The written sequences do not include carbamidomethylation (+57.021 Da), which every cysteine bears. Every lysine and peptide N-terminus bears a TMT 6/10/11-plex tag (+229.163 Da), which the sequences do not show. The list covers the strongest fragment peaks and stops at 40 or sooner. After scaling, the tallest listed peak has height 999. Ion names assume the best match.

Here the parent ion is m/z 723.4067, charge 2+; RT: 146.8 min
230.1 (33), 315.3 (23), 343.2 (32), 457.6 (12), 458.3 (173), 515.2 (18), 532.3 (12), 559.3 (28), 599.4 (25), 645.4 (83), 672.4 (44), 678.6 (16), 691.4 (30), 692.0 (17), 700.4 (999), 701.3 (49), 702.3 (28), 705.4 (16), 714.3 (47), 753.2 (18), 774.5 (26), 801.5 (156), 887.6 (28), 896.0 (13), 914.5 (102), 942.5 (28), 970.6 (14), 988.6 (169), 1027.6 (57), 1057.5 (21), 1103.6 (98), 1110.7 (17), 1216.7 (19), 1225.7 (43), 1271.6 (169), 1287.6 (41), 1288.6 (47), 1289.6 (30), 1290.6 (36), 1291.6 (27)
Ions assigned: {"y4+": 532.3, "y5+": 645.4, "y6+": 774.5, "y7+": 887.6, "y8+": 988.6, "y9+": 1103.6, "b1+": 343.2, "b2+": 458.3, "b3+": 559.3, "b4+": 672.4, "b5+": 801.5, "b6+": 914.5, "b7+": 1027.6, "b9+": 1271.6, "y4-NH3+": 515.2, "y8-H2O+": 970.6, "a1+": 315.3, "precursor-H2O++": 714.3}
Assignment: IDTIEIIT[Formyl]DR - medium
Observed mass: 1444.799 Da

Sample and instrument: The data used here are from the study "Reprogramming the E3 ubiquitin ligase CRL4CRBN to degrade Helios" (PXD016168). The sample was sourced from Homo sapiens. Experimental condition: run type: fraction series; strain: Jurkat; material: cells; health: T-cell acute lymphoblastic leukemia cell line; time: 4 hours; tmt channels: vehicle (DMSO) x3, ALV1 1 µM, ALV2 1 µM; fraction: 2. Enzymatic digestion was performed using trypsin. Which instrument and fragmentation? Orbitrap Fusion Lumos and CID. MS2 resolution: low (0.5 m/z tolerance).